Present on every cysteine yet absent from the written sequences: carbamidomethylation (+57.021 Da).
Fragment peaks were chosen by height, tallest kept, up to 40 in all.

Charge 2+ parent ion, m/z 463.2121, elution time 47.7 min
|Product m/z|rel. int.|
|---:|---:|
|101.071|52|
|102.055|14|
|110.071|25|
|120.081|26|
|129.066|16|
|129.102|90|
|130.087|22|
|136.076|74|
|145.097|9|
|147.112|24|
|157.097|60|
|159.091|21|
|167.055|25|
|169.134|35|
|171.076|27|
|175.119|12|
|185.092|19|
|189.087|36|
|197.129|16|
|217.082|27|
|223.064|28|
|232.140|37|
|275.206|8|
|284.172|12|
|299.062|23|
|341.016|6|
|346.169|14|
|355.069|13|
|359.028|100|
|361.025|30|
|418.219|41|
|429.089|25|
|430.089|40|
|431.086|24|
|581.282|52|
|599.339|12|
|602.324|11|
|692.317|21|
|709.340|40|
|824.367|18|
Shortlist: {"TDQYWGR": "99%"}
Formula: C41H56N12O13; Calculated monoisotopic mass: 924.4090 Da; Mass error: +0.7 ppm; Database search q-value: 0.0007; Protein's organism: Mus musculus; Neutral mass: 924.410 Da; Order not fixed by the main ion series: none
Peak assignments: imm(Q) (101.07), imm(Y) (136.08), imm(W) (159.09), y1 (175.12), a2 (189.09), b2 (217.08), y2 (232.14), y3 (418.22), y4 (581.28), y5-NH3 (692.32), y5 (709.34), y6 (824.37)

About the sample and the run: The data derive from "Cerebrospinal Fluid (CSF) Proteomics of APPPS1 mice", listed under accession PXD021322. Derived from Mus musculus. Experimental condition: material: cerebrospinal fluid; time: adult. Peptides were generated by digestion with trypsin. Fragment spectra were generated by HCD and measured on Q Exactive.